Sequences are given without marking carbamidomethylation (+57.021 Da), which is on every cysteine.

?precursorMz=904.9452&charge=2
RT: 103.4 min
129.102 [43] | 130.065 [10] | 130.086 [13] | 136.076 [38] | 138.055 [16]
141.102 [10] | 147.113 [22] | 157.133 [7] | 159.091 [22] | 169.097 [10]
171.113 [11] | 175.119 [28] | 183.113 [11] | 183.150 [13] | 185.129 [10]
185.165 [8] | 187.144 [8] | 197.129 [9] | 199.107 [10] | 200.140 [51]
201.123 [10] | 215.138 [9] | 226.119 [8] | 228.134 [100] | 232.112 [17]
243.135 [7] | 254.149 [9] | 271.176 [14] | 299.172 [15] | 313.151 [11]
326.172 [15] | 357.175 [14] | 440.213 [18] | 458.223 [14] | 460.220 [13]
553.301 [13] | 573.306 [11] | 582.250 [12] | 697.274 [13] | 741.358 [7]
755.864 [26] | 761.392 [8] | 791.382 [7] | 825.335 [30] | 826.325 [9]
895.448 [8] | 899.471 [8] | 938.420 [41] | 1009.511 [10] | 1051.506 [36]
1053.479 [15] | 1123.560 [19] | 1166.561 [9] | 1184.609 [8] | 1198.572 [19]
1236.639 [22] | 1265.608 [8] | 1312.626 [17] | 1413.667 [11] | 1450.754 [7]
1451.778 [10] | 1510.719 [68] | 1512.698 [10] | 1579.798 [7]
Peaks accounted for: {"Y immonium": 136.076, "AP-CO internal": 141.102, "LA-CO internal": 157.133, "AP internal": 169.097, "GL internal": 171.113, "y1": 175.119, "LA internal": 185.129, "PT internal": 199.107, "a3": 200.140, "b3": 228.134, "a4": 271.176, "b4": 299.172, "PTN internal": 313.151, "IQD internal": 357.175, "PTNF internal": 460.220, "PTNFL internal": 573.306, "y4": 582.250, "y5": 697.274, "b8-NH3": 741.358, "y12^2": 755.864, "y13^2": 791.382, "y6": 825.335, "y7": 938.420, "y8": 1051.506, "y9": 1198.572, "y10": 1312.626, "y11": 1413.667, "y12": 1510.719}
Proposed sequence: GGLAPTNFLIQDEYDR, confident
PTMs: none
Monoisotopic mass: 1807.8741 Da
Mass error: +1.0 ppm
Explained intensity: 58%
Bonds covered: 11 of 15
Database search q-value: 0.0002
Precursor neutral mass: 1807.876 Da
Residues the ladder does not order: G1-L3, E13-D15

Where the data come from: Enzymatic digestion was performed using trypsin.